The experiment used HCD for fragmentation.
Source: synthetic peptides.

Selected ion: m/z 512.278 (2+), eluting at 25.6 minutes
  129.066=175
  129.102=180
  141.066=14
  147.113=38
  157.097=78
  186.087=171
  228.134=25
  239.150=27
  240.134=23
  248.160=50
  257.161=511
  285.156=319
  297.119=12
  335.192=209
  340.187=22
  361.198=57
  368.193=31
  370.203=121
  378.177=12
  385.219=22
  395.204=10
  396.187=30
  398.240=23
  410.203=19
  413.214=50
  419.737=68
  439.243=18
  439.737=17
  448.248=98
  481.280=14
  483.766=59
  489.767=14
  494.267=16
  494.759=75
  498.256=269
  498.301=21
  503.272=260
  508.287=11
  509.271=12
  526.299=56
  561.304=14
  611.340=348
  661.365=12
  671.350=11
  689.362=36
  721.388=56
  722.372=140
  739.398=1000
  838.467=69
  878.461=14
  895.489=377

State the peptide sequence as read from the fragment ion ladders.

Precursor m/z 512.278 at 2+ works out to 1022.541 Da neutral mass.

From a start of water plus a proton (19.018), the y ions read from the C-terminal end:
y1 147.113: +128.095 = K
y2 248.160: +101.047 = T
y3 335.192: +87.032 = S
y4 498.256: +163.064 = Y
y5 611.340: +113.084 = L/I
y6 739.398: +128.058 = Q
y7 838.467: +99.069 = V
y8 895.489: +57.022 = G
Last y ion to whole peptide (MH+): 128.06 = a mass that would fit Q, or A + G

From a start of one proton (1.007), the b ions read from the N-terminal end:
b? 129.066: +128.059 = a mass that would fit Q, or A + G
b? 186.087: +57.021 = G
b? 285.156: +99.069 = V
b? 413.214: +128.058 = Q
b? 526.299: +113.085 = L/I
b? 689.362: +163.063 = Y
From the last b ion up to MH+ less water: 316.18 = an unread stretch

Partial sequence: [gap 128.059]GVQLYSTK. Each L may be isoleucine.

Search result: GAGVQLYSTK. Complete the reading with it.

128.059 Da is GA, whose residues add up to 128.059.
The peptide's calculated mass is 1022.540 Da.

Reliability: near certain, 99%
Peak labels:
147.113: y1
248.160: y2
335.192: y3
498.256: y4
611.340: y5
739.398: y6
370.203: y6++
838.467: y7
419.737: y7++
895.489: y8
448.248: y8++
483.766: y9++
129.066: b2
186.087: b3
285.156: b4
413.214: b5
526.299: b6
689.362: b7
129.102: y1-H2O
721.388: y6-H2O
722.372: y6-NH3
361.198: y6-H2O++
878.461: y8-NH3
439.243: y8-H2O++
439.737: y8-NH3++
395.204: b5-H2O
396.187: b5-NH3
508.287: b6-H2O
509.271: b6-NH3
671.350: b7-H2O
257.161: a4
385.219: a5
498.301: a6
661.365: a7
503.272: parent-H2O++
157.097: internal GV
228.134: internal VQ
398.240: internal GVQL